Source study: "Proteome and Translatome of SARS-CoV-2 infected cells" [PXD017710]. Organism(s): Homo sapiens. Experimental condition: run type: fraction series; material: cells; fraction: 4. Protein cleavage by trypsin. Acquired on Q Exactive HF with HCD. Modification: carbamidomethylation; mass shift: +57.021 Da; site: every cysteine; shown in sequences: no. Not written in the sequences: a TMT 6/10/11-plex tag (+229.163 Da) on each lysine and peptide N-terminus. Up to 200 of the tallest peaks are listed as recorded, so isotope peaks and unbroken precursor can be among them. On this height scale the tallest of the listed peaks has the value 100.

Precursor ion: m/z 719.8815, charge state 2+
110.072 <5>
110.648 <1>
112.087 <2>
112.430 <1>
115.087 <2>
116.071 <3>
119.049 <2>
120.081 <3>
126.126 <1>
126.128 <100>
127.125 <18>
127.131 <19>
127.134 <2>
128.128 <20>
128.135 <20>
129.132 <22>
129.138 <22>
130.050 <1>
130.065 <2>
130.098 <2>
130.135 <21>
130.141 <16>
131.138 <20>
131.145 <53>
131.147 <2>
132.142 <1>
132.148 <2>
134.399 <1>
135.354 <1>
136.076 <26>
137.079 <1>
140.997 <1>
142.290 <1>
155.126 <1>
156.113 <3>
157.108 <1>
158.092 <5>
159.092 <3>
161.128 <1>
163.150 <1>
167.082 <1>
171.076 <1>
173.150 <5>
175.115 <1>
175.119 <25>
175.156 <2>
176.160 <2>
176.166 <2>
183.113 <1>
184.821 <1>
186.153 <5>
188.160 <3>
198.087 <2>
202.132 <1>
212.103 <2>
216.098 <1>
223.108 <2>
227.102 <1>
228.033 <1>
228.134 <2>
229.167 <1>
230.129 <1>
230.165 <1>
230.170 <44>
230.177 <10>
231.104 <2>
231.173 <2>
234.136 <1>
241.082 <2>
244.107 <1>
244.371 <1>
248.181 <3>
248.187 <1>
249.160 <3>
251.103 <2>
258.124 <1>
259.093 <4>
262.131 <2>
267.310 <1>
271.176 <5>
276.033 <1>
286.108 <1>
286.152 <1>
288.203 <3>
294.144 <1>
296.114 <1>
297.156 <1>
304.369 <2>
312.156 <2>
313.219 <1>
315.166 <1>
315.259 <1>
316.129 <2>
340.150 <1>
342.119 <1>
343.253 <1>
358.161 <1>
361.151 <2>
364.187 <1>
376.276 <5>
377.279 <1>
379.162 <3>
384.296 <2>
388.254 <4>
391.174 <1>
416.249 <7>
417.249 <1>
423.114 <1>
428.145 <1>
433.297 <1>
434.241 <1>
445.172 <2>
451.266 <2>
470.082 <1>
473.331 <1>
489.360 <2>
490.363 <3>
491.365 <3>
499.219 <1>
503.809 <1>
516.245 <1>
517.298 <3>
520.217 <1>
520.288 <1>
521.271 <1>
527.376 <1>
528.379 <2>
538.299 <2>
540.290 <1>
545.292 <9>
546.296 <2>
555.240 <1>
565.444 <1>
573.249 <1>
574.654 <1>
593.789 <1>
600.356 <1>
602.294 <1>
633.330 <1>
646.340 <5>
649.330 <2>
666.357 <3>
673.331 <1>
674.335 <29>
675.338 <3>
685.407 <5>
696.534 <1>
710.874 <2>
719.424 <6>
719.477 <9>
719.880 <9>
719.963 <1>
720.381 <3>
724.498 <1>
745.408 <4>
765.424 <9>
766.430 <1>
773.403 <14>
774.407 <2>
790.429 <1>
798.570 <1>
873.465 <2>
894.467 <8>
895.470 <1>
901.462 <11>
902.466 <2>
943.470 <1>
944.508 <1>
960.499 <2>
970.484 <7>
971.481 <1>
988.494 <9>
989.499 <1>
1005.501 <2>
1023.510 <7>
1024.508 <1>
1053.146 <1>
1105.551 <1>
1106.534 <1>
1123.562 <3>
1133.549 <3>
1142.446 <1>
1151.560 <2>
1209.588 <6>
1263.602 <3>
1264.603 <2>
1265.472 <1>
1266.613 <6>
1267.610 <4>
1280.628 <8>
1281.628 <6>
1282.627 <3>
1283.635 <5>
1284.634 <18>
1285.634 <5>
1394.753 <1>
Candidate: WEEVQSYIR
Probability correct: 99%
Modified residues: only the fixed ones | Molecular formula: C63[13C]4H100N15[15N]O19 | Explained intensity: 73% | From protein: Kinectin (KTN1, Q86UP2) | Residues: 497-505
Explained peaks: 126.128 tag reporter; 131.145 tag reporter; 230.170 intact tag; 674.335 b3+; 136.076 imm. Y; 175.119 y1+; 129.138 tag reporter; 129.132 tag reporter; 130.135 tag reporter; 131.138 tag reporter; 128.135 tag reporter; 128.128 tag reporter; 127.131 tag reporter; 127.125 tag reporter; 130.141 tag reporter; 773.403 b4+; 901.462 b5+; 719.880 precursor++; 988.494 b6+; 765.424 y6+; 545.292 b2+; 894.467 y7+; 1023.510 y8+; 970.484 b6-H2O+; 416.249 b1+; 271.176 y2-NH3+; 158.092 y1-NH3+; 646.340 a3+; 388.254 a1+; 745.408 a4+; 259.093 internal EE; 720.381 precursor++ isotope; 675.338 b3+ isotope; 288.203 y2+; 666.357 y5+; 1123.562 a7+; 159.092 imm. W; 517.298 a2+; 379.162 internal QSY; 1133.549 b7-H2O+; 960.499 a6+; 241.082 internal EE-H2O; 228.134 internal VQ; 223.108 internal SY-CO; 538.299 y4+; 112.087 imm. R-NH3; 231.173 intact tag isotope; 774.407 b4+ isotope; 198.087 internal QS-H2O; 873.465 a5+; 361.151 internal QSY-H2O; 251.103 internal SY; 649.330 y5-NH3+; 710.874 precursor-H2O++; 131.147 tag reporter; 132.148 tag reporter isotope; 127.134 tag reporter; 902.466 b5+ isotope; 451.266 y3+; 546.296 b2+ isotope; 1005.501 y8-H2O+; 1151.560 b7+; 340.150 internal EEV-H2O; 358.161 internal EEV; 766.430 y6+ isotope; 297.156 internal VQS-H2O; 989.499 b6+ isotope; 216.098 internal QS; 434.241 y3-NH3+; 971.481 b6-H2O+ isotope; 126.126 tag reporter; 1024.508 y8+ isotope; 364.187 internal SYI; 157.108 y1-H2O+; 137.079 imm. Y isotope; 521.271 y4-NH3+; 132.142 tag reporter isotope; 315.166 internal VQS; 895.470 y7+ isotope; 520.288 y4-H2O+; 417.249 b1+ isotope